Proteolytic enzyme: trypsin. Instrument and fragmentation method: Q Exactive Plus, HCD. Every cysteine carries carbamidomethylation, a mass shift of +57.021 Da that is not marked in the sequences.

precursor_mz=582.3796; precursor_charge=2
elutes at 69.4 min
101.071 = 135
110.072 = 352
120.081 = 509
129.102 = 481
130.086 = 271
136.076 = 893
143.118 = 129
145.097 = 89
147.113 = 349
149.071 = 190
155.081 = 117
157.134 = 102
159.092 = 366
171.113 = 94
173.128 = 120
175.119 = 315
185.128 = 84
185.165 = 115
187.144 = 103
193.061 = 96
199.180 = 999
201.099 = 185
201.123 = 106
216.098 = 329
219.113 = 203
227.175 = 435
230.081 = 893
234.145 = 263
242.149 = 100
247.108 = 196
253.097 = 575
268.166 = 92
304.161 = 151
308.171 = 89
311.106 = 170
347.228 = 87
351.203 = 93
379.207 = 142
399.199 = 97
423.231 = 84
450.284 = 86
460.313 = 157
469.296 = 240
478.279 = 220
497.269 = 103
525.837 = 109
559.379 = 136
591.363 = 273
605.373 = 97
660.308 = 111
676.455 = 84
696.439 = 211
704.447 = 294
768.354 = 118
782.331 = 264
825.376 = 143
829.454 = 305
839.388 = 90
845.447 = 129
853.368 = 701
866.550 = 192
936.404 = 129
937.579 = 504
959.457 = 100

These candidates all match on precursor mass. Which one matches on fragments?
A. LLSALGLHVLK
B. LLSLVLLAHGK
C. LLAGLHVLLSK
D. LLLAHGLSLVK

Answer C: LLAGLHVLLSK.

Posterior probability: 99%
Identified fragments:
  199.180 a2
  937.579 y9
  129.102 y1-H2O
  227.175 b2
  110.072 immonium H
  147.113 y1
  704.447 b7
  130.086 y1-NH3
  234.145 y2
  469.296 y9²⁺
  696.439 y6
  866.550 y8
  460.313 y4
  379.207 internal AGLH
  559.379 y5
  525.837 y10²⁺
  242.149 internal LAG
  605.373 b6
  308.171 internal GLH
  347.228 y3
  676.455 a7